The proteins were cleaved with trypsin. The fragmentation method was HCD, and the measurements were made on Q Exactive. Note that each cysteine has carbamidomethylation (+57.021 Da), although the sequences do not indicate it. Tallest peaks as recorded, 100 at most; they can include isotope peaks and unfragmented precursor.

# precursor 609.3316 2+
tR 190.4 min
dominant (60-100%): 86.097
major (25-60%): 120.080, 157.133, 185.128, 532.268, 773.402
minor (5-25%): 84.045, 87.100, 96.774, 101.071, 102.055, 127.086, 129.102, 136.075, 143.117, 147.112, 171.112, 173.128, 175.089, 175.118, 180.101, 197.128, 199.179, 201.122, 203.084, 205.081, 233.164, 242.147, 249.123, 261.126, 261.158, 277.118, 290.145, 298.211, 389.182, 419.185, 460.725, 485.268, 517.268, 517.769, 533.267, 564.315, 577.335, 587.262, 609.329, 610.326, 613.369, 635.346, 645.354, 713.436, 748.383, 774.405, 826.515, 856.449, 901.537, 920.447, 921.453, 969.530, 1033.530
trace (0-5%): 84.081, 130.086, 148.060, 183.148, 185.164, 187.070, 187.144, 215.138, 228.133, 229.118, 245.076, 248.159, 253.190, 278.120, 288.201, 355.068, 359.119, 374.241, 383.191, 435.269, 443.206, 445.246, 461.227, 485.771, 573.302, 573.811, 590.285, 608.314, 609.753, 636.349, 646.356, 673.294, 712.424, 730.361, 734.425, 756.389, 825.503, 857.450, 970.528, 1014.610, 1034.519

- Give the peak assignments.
  175.12,y1
290.15,y2
419.19,y3
532.27,y4
645.35,y5
920.45,y7
460.73,y7^2
1033.53,y8
517.27,y8^2
573.81,y9^2
185.13,b2
298.21,b3
445.25,b4
573.30,b5
756.39,y6-NH3
856.45,y7-CH4SO
969.53,y8-CH4SO
485.27,y8-CH4SO^2
157.13,a2
609.33,p^2
242.15,QI internal
245.08,ED internal
261.13,LM[Oxidation] internal
389.18,LM[Oxidation]Q internal
84.05,immonium E-H2O
86.10,immonium L/I
101.07,immonium Q
102.06,immonium E
87.10,immonium L/I 13C
461.23,y7^2 13C
485.77,y8-CH4SO^2 13C
517.77,y8^2 13C
533.27,y4 13C
646.36,y5 13C
857.45,y7-CH4SO 13C
921.45,y7 13C
970.53,y8-CH4SO 13C

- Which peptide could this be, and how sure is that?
  ALLM[Oxidation]QILEDR (confidence 99%)

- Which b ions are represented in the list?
  b2, b3, b4 and b5.

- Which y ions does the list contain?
  y1, y2, y3, y4, y5, y7, y8 and y9.